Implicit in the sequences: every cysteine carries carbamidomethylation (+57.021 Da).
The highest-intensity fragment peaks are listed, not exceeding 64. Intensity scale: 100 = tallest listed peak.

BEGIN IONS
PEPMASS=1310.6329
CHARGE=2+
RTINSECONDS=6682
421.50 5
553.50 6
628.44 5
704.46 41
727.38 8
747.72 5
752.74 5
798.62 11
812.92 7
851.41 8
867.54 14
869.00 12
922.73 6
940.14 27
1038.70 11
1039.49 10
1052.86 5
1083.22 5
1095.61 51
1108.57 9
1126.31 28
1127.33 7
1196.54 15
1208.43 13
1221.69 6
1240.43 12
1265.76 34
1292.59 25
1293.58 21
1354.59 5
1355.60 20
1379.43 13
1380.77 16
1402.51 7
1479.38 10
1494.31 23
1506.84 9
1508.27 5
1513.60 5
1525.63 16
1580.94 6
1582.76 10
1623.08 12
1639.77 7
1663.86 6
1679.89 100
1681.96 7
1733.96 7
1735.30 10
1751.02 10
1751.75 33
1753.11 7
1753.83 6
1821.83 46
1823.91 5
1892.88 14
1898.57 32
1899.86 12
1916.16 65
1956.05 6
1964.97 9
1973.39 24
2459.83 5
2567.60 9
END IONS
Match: GVASGAAAAAAAAGENNGLGGNYGPEFVR as its M+1 isotope
Probability: 50%
Lower-ranked matches: GVASGAAAAAAAAGENN[Deamidated]GLGGNYGPEFVR 45%
The 1 Da shift has two readings: isotope or deamidation.
From protein: Major ampullate spidroin 3B variant 3 (MaSp3B3, A0A8X6WIM3); Location: 2660-2688; Neutral mass: 2619.251 Da (M+1 peak)
Peak annotations for the first candidate: 421.50 = y3, 628.44 = a9, 704.46 = y6, 727.38 = b10, 747.72 = y14(2+), 798.62 = b11, 851.41 = b12-H2O, 867.54 = y7, 922.73 = b13-H2O, 1038.70 = y9, 1095.61 = y10, 1108.57 = b15-H2O, 1196.54 = y26(2+), 1208.43 = y11, 1240.43 = b16, 1265.76 = y12, 1354.59 = b17, 1506.84 = b19-H2O, 1623.08 = y15, 1679.89 = y16, 1733.96 = y17-NH3, 1751.02 = y17, 1753.11 = b22, 1821.83 = y18, 1892.88 = y19, 1916.16 = b23, 1956.05 = b24-NH3

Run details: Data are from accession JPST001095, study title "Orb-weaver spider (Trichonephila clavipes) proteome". The sample was prepared from Trichonephila clavipes. Experimental condition: material: dragline silk. Proteolysis: trypsin. Measured on LTQ Orbitrap. MS2 resolution: low (0.5 m/z tolerance).